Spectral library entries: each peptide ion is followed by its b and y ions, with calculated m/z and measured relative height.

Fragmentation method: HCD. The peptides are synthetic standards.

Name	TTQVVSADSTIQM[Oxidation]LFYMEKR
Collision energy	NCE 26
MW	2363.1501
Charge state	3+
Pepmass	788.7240
m/z,RA,Ion
175.1190,7.5,y1
203.1026,13.1,b2
303.2139,3.1,y2
331.1612,26.7,b3
430.2296,30.7,b4
529.2980,10.3,b5
616.3301,1.7,b6
631.3070,5.6,y9^2+
726.3604,2.0,y5
738.3729,4.9,y11^2+
781.8889,11.6,y12^2+
839.4024,17.7,y13^2+
874.9210,24.5,y14^2+
889.4261,10.0,b9
918.4370,92.4,y15^2+
967.9712,100.0,y16^2+
986.5128,5.7,y7
1017.5054,47.8,y17^2+
1081.5347,22.1,y18^2+
1133.5482,5.4,y8
1261.6068,6.8,y9

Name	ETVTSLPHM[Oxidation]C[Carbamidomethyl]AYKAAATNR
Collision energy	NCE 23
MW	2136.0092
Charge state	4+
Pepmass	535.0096
m/z,RA,Ion
231.0975,5.0,b2
330.1660,0.6,b3
461.2467,2.2,y4
470.5519,4.3,y12^3+
502.9029,47.8,y13^3+
532.2838,3.6,y5
540.5975,22.3,y14^3+
563.2771,0.6,y10^2+
569.6082,58.1,y15^3+
603.2908,100.0,y16^3+
636.3136,29.9,y17^3+
669.9962,2.8,y18^3+
705.3243,0.8,y12^2+
753.8506,17.9,y13^2+
810.3927,1.0,y14^2+
853.9087,1.1,y15^2+

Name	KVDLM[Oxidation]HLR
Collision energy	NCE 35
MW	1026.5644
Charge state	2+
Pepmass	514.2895
m/z,RA,Ion
175.1190,100.0,y1
228.1707,15.0,b2
288.2030,29.4,y2
343.1943,17.3,y5^2+
343.1976,17.3,b3
400.7078,11.1,y6^2+
425.2619,20.2,y3
450.2420,16.8,y7^2+
456.2816,3.4,b4
572.2973,14.0,y4
685.3814,26.2,y5
800.4083,73.0,y6
853.4600,5.3,b7
899.4767,41.8,y7

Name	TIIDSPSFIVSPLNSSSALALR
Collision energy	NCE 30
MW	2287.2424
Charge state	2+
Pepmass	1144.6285
m/z,RA,Ion
175.1190,5.8,y1
215.1390,10.8,b2
288.2030,4.0,y2
359.2401,8.8,y3
443.2500,5.5,b4
472.3242,3.3,y4
530.2820,7.6,b5
564.8222,2.0,y11^2+
608.3383,1.7,y12^2+
627.3348,2.3,b6
630.3933,3.2,y6
717.4254,4.6,y7
804.4574,7.9,y8
861.4352,8.6,b8
879.9911,12.1,y17^2+
918.5003,7.9,y9
974.5193,7.8,b9
1031.5844,3.5,y10
1037.5626,1.8,y20^2+
1073.5878,5.0,b10
1128.6372,73.2,y11
1160.6198,1.7,b11
1215.6692,100.0,y12
1314.7375,74.7,y13
1427.8217,33.5,y14
1574.8900,9.7,y15
1661.9221,7.2,y16
1758.9749,26.3,y17
1846.0068,4.1,y18
1961.0338,2.8,y19